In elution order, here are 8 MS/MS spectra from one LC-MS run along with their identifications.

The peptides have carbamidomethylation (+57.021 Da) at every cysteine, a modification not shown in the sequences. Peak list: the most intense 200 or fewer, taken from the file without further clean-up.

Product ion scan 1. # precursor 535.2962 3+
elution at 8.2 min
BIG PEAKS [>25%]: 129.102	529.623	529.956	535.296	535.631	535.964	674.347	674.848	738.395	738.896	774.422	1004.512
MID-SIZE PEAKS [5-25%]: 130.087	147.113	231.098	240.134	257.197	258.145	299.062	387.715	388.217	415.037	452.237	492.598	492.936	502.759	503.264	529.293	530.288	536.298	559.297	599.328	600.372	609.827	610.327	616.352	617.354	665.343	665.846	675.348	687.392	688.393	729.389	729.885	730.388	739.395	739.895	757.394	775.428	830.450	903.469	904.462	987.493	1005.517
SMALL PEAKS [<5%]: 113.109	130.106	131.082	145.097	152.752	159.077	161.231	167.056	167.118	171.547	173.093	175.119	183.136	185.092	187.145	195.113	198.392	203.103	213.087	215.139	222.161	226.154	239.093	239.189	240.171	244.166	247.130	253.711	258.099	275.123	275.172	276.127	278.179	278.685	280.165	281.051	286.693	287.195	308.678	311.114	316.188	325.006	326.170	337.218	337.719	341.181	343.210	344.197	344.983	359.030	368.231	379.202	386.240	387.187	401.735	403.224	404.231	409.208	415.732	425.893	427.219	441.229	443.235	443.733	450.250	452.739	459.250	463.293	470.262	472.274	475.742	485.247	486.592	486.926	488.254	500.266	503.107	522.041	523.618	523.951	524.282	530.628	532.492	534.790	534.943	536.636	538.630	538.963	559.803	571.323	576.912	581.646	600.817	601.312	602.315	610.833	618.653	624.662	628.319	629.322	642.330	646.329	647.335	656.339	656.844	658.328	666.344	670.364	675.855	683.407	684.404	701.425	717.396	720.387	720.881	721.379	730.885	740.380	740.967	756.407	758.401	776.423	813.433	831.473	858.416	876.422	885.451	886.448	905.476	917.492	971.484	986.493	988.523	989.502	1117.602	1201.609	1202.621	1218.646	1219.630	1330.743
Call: KKETITESAGRQQK (0.99)
Order not shown by the fragments: none
Assigned peaks: 129.10 = b2^2+ | 130.09 = y1-NH3 | 131.08 = int SA-CO | 147.11 = y1 | 159.08 = int SA | 187.15 = int TI-CO | 203.10 = int ET-CO | 213.09 = int ET-H2O | 215.14 = int TI | 231.10 = int ET | 239.19 = b2-H2O | 240.17 = b2-NH3 | 257.20 = b2 | 258.15 = y2-NH3 | 275.17 = y2 | 280.17 = y4^2+ | 308.68 = y5^2+ | 316.19 = int TIT | 344.20 = y6^2+ | 368.23 = b3-H2O | 379.20 = y7-NH3^2+ | 386.24 = b3 | 387.72 = y7^2+ | 388.22 = y7^2+ 13C | 403.22 = y3 | 415.73 = b7^2+ | 443.24 = y8-H2O^2+ | 443.73 = y8-H2O^2+ 13C | 450.25 = b8-H2O^2+ | 452.24 = y8^2+ | 452.74 = y8^2+ 13C | 459.25 = b8^2+ | 470.26 = b4-NH3 | 472.27 = int KETI | 492.60 = y13^3+ | 492.94 = y13^3+ 13C | 502.76 = y9^2+ | 503.26 = y9^2+ 13C | 529.29 = precursor-H2O^3+ | 529.62 = precursor-NH3^3+ | 529.96 = precursor-NH3^3+ 13C | 530.29 = precursor-NH3^3+ 13C2 | 530.63 = precursor-NH3^3+ 13C3 | 535.30 = precursor^3+ | 535.63 = precursor^3+ 13C | 535.96 = precursor^3+ 13C2 | 536.30 = precursor^3+ 13C3 | 559.30 = y10^2+ | 559.80 = y10^2+ 13C | 599.33 = y5-NH3 | 600.37 = b5 | 600.82 = y11-H2O^2+ | 601.31 = y11-NH3^2+ | 609.83 = y11^2+ | 610.33 = y11^2+ 13C | 610.83 = y11^2+ 13C2 | 616.35 = y5 | 617.35 = y5 13C | 656.84 = b12-NH3^2+ | 665.34 = y12-H2O^2+ | 665.85 = y12-H2O^2+ 13C | 666.34 = y12-H2O^2+ 13C2 | 670.36 = y6-NH3 | 674.35 = y12^2+ | 674.85 = y12^2+ 13C | 675.35 = y12^2+ 13C2 | 675.86 = y12^2+ 13C3 | 683.41 = b6-H2O | 687.39 = y6 | 688.39 = y6 13C | 701.43 = b6 | 720.39 = b13-H2O^2+ | 729.39 = b13^2+ | 729.89 = b13^2+ 13C | 730.39 = b13^2+ 13C2 | 730.89 = b13^2+ 13C3 | 738.40 = y13^2+ | 738.90 = y13^2+ 13C | 739.40 = y13^2+ 13C2 | 739.90 = y13^2+ 13C3 | 756.41 = y7-H2O | 757.39 = y7-NH3 | 758.40 = y7-NH3 13C | 774.42 = y7 | 775.43 = y7 13C | 813.43 = b7-NH3 | 830.45 = b7 | 885.45 = y8-H2O | 886.45 = y8-H2O 13C | 903.47 = y8 | 917.49 = b8 | 986.49 = y9-H2O | 987.49 = y9-NH3 | 988.52 = b9 | 1004.51 = y9 | 1005.52 = y9 13C | 1117.60 = y10 | 1201.61 = y11-NH3 | 1202.62 = y11-NH3 13C | 1218.65 = y11

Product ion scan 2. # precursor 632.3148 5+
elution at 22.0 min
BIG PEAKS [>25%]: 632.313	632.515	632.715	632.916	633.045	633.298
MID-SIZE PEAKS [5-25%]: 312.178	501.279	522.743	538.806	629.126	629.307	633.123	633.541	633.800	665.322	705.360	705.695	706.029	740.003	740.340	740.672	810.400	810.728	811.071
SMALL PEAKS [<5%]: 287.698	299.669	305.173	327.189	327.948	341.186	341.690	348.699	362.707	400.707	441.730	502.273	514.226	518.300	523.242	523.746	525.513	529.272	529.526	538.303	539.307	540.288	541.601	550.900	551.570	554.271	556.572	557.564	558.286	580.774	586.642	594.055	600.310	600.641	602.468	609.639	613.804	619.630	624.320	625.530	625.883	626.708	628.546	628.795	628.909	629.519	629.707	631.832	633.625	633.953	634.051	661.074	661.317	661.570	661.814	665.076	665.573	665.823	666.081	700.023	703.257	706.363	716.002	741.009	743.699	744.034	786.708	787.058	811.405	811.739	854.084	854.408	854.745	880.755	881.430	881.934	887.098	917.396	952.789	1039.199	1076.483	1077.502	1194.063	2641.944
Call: RSEKPMAEDPVRPSSSVRNEGQSDTNKR (0.90)
Order not shown by the fragments: R1-K4, P10-R12, P13-D24, T25-R28
Assigned peaks: 299.67 = b5^2+ | 400.71 = b7^2+ | 501.28 = b4 | 514.23 = b9-NH3^2+ | 518.30 = y4 | 522.74 = b9^2+ | 523.24 = b9^2+ 13C | 523.75 = b9^2+ 13C2 | 628.91 = precursor-NH3^5+ | 632.31 = precursor^5+ | 632.52 = precursor^5+ 13C | 632.72 = precursor^5+ 13C2 | 632.92 = precursor^5+ 13C3 | 705.36 = y19^3+ | 705.70 = y19^3+ 13C | 706.03 = y19^3+ 13C2 | 706.36 = y19^3+ 13C3 | 743.70 = y20^3+ | 744.03 = y20^3+ 13C | 786.71 = y21^3+ | 810.40 = y22^3+ | 810.73 = y22^3+ 13C | 854.08 = y23^3+ | 880.76 = b24^3+ | 881.43 = y16^2+ | 881.93 = y16^2+ 13C

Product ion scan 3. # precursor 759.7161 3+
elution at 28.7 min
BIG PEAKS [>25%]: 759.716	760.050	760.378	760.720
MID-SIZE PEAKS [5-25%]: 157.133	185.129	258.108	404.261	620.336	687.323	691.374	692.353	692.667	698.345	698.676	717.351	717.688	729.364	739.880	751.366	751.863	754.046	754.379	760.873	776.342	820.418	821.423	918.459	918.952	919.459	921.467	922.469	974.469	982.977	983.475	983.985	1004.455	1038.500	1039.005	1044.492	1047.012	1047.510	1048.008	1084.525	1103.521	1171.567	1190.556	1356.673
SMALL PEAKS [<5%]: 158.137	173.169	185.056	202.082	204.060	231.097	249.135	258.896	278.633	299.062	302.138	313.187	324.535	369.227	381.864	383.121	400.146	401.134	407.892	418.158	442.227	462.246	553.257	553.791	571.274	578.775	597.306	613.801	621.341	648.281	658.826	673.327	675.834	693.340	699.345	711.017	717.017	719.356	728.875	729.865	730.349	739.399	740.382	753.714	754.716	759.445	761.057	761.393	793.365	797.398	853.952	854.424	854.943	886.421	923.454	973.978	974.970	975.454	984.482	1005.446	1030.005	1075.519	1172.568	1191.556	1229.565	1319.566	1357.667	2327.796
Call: ALQEEIDRESGKTEASETRK (0.99)
Order not shown by the fragments: A1-L2, R8-E9, G11-K12, S16-E17, T18-K20
Assigned peaks: 157.13 = a2 | 158.14 = a2 13C | 185.13 = b2 | 231.10 = int TE | 258.11 = int QE | 313.19 = b3 | 404.26 = y3 | 442.23 = b4 | 553.26 = b5-H2O | 553.79 = y10^2+ | 571.27 = b5 | 597.31 = y11^2+ | 620.34 = y5 | 621.34 = y5 13C | 691.37 = y6 | 698.35 = y18^3+ | 698.68 = y18^3+ 13C | 729.36 = b13^2+ | 729.87 = b13^2+ 13C | 739.88 = y13^2+ | 740.38 = y13^2+ 13C | 753.71 = precursor-H2O^3+ | 754.05 = precursor-NH3^3+ | 754.38 = precursor-NH3^3+ 13C | 754.72 = precursor-NH3^3+ 13C2 | 759.72 = precursor^3+ | 760.05 = precursor^3+ 13C | 760.38 = precursor^3+ 13C2 | 797.40 = y14^2+ | 820.42 = y7 | 821.42 = y7 13C | 918.46 = y16^2+ | 921.47 = y8 | 922.47 = y8 13C | 973.98 = y17-H2O^2+ | 974.47 = y17-NH3^2+ | 974.97 = y17-NH3^2+ 13C | 982.98 = y17^2+ | 983.48 = y17^2+ 13C | 983.99 = y17^2+ 13C2 | 984.48 = y17^2+ 13C3 | 1038.50 = y18-NH3^2+ | 1039.01 = y18-NH3^2+ 13C | 1047.01 = y18^2+ | 1047.51 = y18^2+ 13C | 1048.01 = y18^2+ 13C2 | 1084.53 = b9 | 1171.57 = b10 | 1172.57 = b10 13C | 1356.67 = b12 | 1357.67 = b12 13C

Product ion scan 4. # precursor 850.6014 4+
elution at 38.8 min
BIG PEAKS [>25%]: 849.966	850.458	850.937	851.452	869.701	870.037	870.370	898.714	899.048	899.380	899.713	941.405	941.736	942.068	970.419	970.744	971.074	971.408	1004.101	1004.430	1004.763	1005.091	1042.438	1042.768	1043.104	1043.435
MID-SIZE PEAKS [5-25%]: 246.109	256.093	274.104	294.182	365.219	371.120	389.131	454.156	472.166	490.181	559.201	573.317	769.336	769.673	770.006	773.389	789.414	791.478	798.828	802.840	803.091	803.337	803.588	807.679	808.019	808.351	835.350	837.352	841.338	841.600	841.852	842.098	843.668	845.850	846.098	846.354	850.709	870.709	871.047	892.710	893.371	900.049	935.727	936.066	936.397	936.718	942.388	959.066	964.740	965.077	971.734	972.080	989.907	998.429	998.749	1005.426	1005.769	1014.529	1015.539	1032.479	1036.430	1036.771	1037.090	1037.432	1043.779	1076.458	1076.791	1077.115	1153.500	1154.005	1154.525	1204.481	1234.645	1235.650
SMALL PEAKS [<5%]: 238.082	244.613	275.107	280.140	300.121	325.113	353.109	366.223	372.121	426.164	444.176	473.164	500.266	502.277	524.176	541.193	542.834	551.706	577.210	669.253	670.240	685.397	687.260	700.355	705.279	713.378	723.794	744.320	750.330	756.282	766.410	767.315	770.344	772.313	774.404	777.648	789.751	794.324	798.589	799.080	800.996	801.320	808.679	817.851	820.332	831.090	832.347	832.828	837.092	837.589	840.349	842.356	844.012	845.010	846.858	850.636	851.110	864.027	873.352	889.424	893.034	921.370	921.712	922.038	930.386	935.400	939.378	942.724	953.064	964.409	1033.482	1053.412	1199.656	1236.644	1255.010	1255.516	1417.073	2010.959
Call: DGTDTSQSGEDGGCWQREREDSGDAEAHAFK selected as M+1 (0.90)
Order not shown by the fragments: D1-T3, G9-E10, G13-D21, S22-D24, A25-E26, F30-K31
Assigned peaks: 246.11 = a3 | 256.09 = b3-H2O | 274.10 = b3 | 275.11 = b3 13C | 280.14 = int AHA | 294.18 = y2 | 365.22 = y3 | 366.22 = y3 13C | 371.12 = b4-H2O | 372.12 = b4-H2O 13C | 389.13 = b4 | 472.17 = b5-H2O | 490.18 = b5 | 502.28 = y4 | 559.20 = b6-H2O | 573.32 = y5 | 577.21 = b6 | 687.26 = b7-H2O | 705.28 = b7 | 750.33 = y19^3+ | 769.34 = y20^3+ | 769.67 = y20^3+ 13C | 770.01 = y20^3+ 13C2 | 770.34 = y20^3+ 13C3 | 773.39 = y7 | 807.68 = y21^3+ | 808.02 = y21^3+ 13C | 808.35 = y21^3+ 13C2 | 808.68 = y21^3+ 13C3 | 845.85 = precursor-H2O^4+ | 846.10 = precursor-NH3^4+ | 846.35 = precursor-NH3^4+ 13C | 869.70 = y23^3+ | 870.04 = y23^3+ 13C | 870.37 = y23^3+ 13C2 | 870.71 = y23^3+ 13C3 | 898.71 = y24^3+ | 899.05 = y24^3+ 13C | 899.38 = y24^3+ 13C2 | 899.71 = y24^3+ 13C3 | 941.41 = y25^3+ | 941.74 = y25^3+ 13C | 942.07 = y25^3+ 13C2 | 970.42 = y26^3+ | 970.74 = y26^3+ 13C | 971.07 = y26^3+ 13C2 | 971.41 = y26^3+ 13C3 | 1004.10 = y27^3+ | 1004.43 = y27^3+ 13C | 1004.76 = y27^3+ 13C2 | 1005.09 = y27^3+ 13C3 | 1032.48 = y10 | 1033.48 = y10 13C | 1042.44 = y28^3+ | 1042.77 = y28^3+ 13C | 1043.10 = y28^3+ 13C2 | 1043.44 = y28^3+ 13C3 | 1053.41 = b19-NH3^2+ | 1153.50 = y20^2+ | 1154.01 = y20^2+ 13C

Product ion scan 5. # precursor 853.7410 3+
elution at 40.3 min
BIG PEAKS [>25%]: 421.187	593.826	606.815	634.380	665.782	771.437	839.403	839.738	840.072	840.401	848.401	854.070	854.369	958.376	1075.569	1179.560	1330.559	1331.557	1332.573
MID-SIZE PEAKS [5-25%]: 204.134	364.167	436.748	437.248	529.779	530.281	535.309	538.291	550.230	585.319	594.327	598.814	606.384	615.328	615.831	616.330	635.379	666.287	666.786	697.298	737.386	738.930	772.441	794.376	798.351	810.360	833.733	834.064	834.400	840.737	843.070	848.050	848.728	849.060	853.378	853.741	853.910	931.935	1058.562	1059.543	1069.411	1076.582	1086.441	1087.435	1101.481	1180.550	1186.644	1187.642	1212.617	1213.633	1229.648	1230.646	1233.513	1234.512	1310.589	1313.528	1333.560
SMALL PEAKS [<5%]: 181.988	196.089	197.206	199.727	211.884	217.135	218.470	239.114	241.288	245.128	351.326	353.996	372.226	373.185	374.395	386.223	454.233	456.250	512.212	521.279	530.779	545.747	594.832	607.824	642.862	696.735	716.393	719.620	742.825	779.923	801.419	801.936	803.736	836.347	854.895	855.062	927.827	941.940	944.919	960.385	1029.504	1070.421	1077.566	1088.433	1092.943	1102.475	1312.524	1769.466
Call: RHQLVHTGEK[Carbamyl]PFQCTFEGCGK (0.99)
Order not shown by the fragments: R1-L4, G8-E9, G20-K21
Assigned peaks: 204.13 = y2 | 217.14 = int PF-CO | 239.11 = int HT | 245.13 = int PF | 364.17 = y3 | 373.19 = int PFQ | 386.22 = b6^2+ | 421.19 = y4 | 436.75 = b7^2+ | 437.25 = b7^2+ 13C | 456.25 = b8-H2O^2+ | 529.78 = b9^2+ | 530.28 = b9^2+ 13C | 530.78 = b9^2+ 13C2 | 535.31 = b4 | 550.23 = y5 | 606.38 = a5 | 606.82 = b10-NH3^2+ | 615.33 = b10^2+ | 615.83 = b10^2+ 13C | 616.33 = b10^2+ 13C2 | 634.38 = b5 | 635.38 = b5 13C | 665.78 = y11^2+ | 666.29 = y11^2+ 13C | 666.79 = y11^2+ 13C2 | 697.30 = y6 | 737.39 = b12^2+ | 742.83 = y12-NH3^2+ | 771.44 = b6 | 772.44 = b6 13C | 798.35 = y7 | 801.42 = b13^2+ | 853.74 = precursor^3+ | 854.07 = precursor^3+ 13C | 958.38 = y8 | 1069.41 = y9-NH3 | 1070.42 = y9-NH3 13C | 1086.44 = y9 | 1087.44 = y9 13C | 1088.43 = y9 13C2 | 1212.62 = b10-NH3 | 1229.65 = b10 | 1230.65 = b10 13C | 1233.51 = y10 | 1234.51 = y10 13C | 1313.53 = y11-NH3 | 1330.56 = y11 | 1331.56 = y11 13C

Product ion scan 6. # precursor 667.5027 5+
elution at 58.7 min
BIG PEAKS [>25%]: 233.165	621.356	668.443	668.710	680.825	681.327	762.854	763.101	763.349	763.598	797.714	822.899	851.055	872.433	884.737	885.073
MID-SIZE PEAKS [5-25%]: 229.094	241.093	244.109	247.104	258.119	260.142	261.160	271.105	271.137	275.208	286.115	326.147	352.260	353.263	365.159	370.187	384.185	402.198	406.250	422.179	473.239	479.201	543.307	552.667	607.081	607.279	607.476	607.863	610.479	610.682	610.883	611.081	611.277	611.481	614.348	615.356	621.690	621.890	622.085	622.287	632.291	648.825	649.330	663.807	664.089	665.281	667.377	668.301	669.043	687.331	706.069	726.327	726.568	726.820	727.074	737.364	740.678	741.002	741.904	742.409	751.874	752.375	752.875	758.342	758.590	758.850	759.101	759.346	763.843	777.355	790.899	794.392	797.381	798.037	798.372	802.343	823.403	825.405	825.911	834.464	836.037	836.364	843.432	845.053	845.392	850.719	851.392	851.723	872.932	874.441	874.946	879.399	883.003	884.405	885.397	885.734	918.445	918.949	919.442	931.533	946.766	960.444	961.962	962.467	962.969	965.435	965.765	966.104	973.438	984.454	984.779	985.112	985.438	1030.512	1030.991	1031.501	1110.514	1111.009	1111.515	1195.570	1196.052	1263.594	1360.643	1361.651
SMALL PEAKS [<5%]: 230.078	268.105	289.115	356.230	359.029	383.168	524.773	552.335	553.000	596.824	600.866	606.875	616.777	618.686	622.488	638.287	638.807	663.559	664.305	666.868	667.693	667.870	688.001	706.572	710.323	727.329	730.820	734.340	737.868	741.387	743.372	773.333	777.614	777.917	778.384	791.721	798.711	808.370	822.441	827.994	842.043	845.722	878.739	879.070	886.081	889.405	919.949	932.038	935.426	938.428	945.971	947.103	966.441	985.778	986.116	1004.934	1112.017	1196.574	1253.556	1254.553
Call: GGGGGPGGWTCGLCHSWFPERDEYVAHMKK (0.99)
Order not shown by the fragments: G8-W9, P19-V25
Assigned peaks: 229.09 = b4 | 258.12 = a5 | 268.11 = b5-H2O | 275.21 = y2 | 286.12 = b5 | 365.16 = b6-H2O | 383.17 = b6 | 406.25 = y3 | 422.18 = b7-H2O | 479.20 = b8-H2O | 543.31 = y4 | 614.35 = y5 | 664.09 = precursor-NH3^5+ | 665.28 = b9-H2O | 687.33 = y16^3+ | 740.68 = y17^3+ | 743.37 = y12-NH3^2+ | 751.87 = y12^2+ | 752.38 = y12^2+ 13C | 752.88 = y12^2+ 13C2 | 778.38 = y18^3+ | 797.38 = y19^3+ | 797.71 = y19^3+ 13C | 825.41 = y13^2+ | 825.91 = y13^2+ 13C | 850.72 = y20^3+ | 851.06 = y20^3+ 13C | 851.39 = y20^3+ 13C2 | 851.72 = y20^3+ 13C3 | 884.41 = y21^3+ | 884.74 = y21^3+ 13C | 885.07 = y21^3+ 13C2 | 918.45 = y14^2+ | 918.95 = y14^2+ 13C | 961.96 = y15^2+ | 962.47 = y15^2+ 13C | 962.97 = y15^2+ 13C2 | 965.44 = y23^3+ | 965.77 = y23^3+ 13C | 966.10 = y23^3+ 13C2 | 966.44 = y23^3+ 13C3 | 984.45 = y24^3+ | 1030.51 = y16^2+ | 1110.51 = y17^2+ | 1111.01 = y17^2+ 13C | 1111.52 = y17^2+ 13C2 | 1112.02 = y17^2+ 13C3 | 1195.57 = y19^2+

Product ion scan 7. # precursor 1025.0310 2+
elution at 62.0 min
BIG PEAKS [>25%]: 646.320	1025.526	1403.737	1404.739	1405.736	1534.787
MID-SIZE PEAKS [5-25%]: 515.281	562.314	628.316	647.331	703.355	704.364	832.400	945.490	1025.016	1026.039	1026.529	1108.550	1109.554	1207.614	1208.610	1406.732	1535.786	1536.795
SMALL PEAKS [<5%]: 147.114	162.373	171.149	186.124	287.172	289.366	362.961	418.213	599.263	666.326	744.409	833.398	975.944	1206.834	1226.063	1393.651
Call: LDTGKMPVVYLEPCAVTR (0.90)
Order not shown by the fragments: L1-K5, P7-V8, P13-R18
Assigned peaks: 186.12 = int GK | 287.17 = int TGK | 418.21 = int TGKM | 515.28 = b5 | 628.32 = b6-H2O | 646.32 = b6 | 703.36 = y6 | 704.36 = y6 13C | 832.40 = y7 | 833.40 = y7 13C | 945.49 = y8 | 1108.55 = y9 | 1109.55 = y9 13C | 1207.61 = y10 | 1208.61 = y10 13C | 1403.74 = y12 | 1404.74 = y12 13C | 1405.74 = y12 13C2 | 1406.73 = y12 13C3 | 1534.79 = y13 | 1535.79 = y13 13C | 1536.80 = y13 13C2

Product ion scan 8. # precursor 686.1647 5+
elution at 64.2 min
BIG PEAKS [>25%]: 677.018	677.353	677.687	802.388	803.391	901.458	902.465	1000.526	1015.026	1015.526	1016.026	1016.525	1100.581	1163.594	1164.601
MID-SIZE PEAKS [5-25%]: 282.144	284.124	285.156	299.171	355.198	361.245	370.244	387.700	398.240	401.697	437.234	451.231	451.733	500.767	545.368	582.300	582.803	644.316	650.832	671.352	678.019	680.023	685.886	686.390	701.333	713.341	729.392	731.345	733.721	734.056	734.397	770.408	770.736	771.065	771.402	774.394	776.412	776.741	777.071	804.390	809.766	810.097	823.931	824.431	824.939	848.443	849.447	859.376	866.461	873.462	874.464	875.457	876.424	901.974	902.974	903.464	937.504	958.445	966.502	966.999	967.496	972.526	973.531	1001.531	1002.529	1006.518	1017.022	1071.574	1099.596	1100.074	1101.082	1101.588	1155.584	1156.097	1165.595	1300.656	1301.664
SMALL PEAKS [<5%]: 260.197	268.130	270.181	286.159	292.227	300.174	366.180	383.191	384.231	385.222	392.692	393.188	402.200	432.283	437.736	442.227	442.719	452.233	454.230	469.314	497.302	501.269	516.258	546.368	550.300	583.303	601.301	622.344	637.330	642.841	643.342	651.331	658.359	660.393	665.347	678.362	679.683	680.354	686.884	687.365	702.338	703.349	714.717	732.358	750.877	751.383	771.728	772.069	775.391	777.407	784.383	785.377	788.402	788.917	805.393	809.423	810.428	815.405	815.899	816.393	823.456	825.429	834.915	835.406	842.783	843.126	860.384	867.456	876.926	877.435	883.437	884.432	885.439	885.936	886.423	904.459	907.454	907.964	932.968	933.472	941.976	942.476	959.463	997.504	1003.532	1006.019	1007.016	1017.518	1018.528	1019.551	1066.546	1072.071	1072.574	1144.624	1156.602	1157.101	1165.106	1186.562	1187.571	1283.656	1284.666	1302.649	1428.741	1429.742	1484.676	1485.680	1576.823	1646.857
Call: MLRDQSAVVVQGLPEGVAFKHPENYDLATLK selected as M+1 (0.90)
Order not shown by the fragments: M1-D4, L30-K31
Assigned peaks: 260.20 = y2 | 270.18 = int AVV | 284.12 = int PEG | 285.16 = int VQG | 286.16 = int VQG 13C | 299.17 = int QGL | 300.17 = int QGL 13C | 361.25 = y3 | 366.18 = b6^2+ | 383.19 = int PEGV | 385.22 = int LRD | 392.69 = b7-H2O^2+ | 393.19 = b7-NH3^2+ | 398.24 = int VQGL | 401.70 = b7^2+ | 402.20 = b7^2+ 13C | 432.28 = y4 | 442.23 = b8-H2O^2+ | 442.72 = b8-NH3^2+ | 451.23 = b8^2+ | 451.73 = b8^2+ 13C | 452.23 = b8^2+ 13C2 | 454.23 = int PEGVA | 500.77 = b9^2+ | 501.27 = b9^2+ 13C | 516.26 = b4 | 545.37 = y5 | 546.37 = y5 13C | 550.30 = b10^2+ | 582.30 = y10^2+ | 582.80 = y10^2+ 13C | 583.30 = y10^2+ 13C2 | 601.30 = int PEGVAF | 642.84 = b12^2+ | 643.34 = b12^2+ 13C | 644.32 = b5 | 650.83 = y11^2+ | 651.33 = y11^2+ 13C | 660.39 = y6 | 677.02 = y18^3+ | 677.35 = y18^3+ 13C | 677.69 = y18^3+ 13C2 | 678.02 = y18^3+ 13C3 | 713.34 = b6-H2O | 714.72 = y19^3+ | 731.35 = b6 | 733.72 = y20^3+ | 734.06 = y20^3+ 13C | 734.40 = y20^3+ 13C2 | 774.39 = a7 | 775.39 = a7 13C | 776.41 = y21^3+ | 776.74 = y21^3+ 13C | 777.07 = y21^3+ 13C2 | 777.41 = y21^3+ 13C3 | 784.38 = b7-H2O | 788.40 = y13^2+ | 802.39 = b7 | 803.39 = b7 13C | 804.39 = b7 13C2 | 805.39 = b7 13C3 | 809.42 = y22^3+ | 815.41 = y14-NH3^2+ | 823.46 = y7 | 823.93 = y14^2+ | 824.43 = y14^2+ 13C | 824.94 = y14^2+ 13C2 | 873.46 = y15^2+ | 883.44 = b8-H2O | 884.43 = b8-NH3 | 885.44 = b8-NH3 13C | 901.46 = b8 | 901.97 = y16^2+ | 902.47 = b8 13C | 903.46 = b8 13C2 | 937.50 = y8 | 966.50 = y17^2+ | 967.00 = y17^2+ 13C | 967.50 = y17^2+ 13C2 | 972.53 = a9 | 973.53 = a9 13C | 1000.53 = b9 | 1001.53 = b9 13C | 1002.53 = b9 13C2 | 1003.53 = b9 13C3 | 1006.02 = y18-H2O^2+ | 1006.52 = y18-NH3^2+ | 1007.02 = y18-NH3^2+ 13C | 1015.03 = y18^2+ | 1015.53 = y18^2+ 13C | 1016.03 = y18^2+ 13C2 | 1016.53 = y18^2+ 13C3 | 1066.55 = y9 | 1071.57 = y19^2+ | 1072.07 = y19^2+ 13C | 1072.57 = y19^2+ 13C2 | 1099.60 = b10 | 1100.07 = y20^2+ | 1100.58 = y20^2+ 13C | 1101.08 = y20^2+ 13C2 | 1101.59 = y20^2+ 13C3 | 1155.58 = y21-NH3^2+ | 1163.59 = y10 | 1164.60 = y10 13C | 1165.60 = y10 13C2 | 1300.66 = y11 | 1301.66 = y11 13C | 1428.74 = y12 | 1429.74 = y12 13C | 1646.86 = y14

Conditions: Sample organism: Homo sapiens. Conditions of this sample: strain: U2OS; treatment: hydroxyurea; time: 2 h; extract: His10-SUMO-2 conjugate purification (denaturing). Peptides were generated by digestion with trypsin. The fragmentation method was HCD.